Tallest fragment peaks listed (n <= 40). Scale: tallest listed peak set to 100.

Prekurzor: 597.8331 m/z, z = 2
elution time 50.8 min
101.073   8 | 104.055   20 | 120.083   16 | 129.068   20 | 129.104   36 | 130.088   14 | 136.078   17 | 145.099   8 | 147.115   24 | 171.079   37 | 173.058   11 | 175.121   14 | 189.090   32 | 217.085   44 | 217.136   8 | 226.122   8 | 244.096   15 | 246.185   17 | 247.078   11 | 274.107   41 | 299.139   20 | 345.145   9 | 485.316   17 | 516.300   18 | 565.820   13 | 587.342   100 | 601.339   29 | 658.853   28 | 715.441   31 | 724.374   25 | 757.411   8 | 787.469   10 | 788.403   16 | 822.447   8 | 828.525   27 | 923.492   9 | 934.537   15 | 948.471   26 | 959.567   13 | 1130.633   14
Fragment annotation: 120.083 = imm(F); 130.088 = y1-NH3; 136.078 = imm(Y); 147.115 = y1; 516.300 = y9^2; 787.469 = y7; 934.537 = y8
Peptide: YPFETSPLIK (confidence 90%)
PTMs: none
Monoisotopic mass: 1193.6332 Da
Error: +15.4 ppm
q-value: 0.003
Precursor neutral mass: 1193.652 Da
Residues the ladder does not order: E4-I9

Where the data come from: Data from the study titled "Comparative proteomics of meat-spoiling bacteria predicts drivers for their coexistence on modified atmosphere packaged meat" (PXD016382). Protease used: trypsin. Instrument: Q Exactive HF-X (fragmentation by HCD).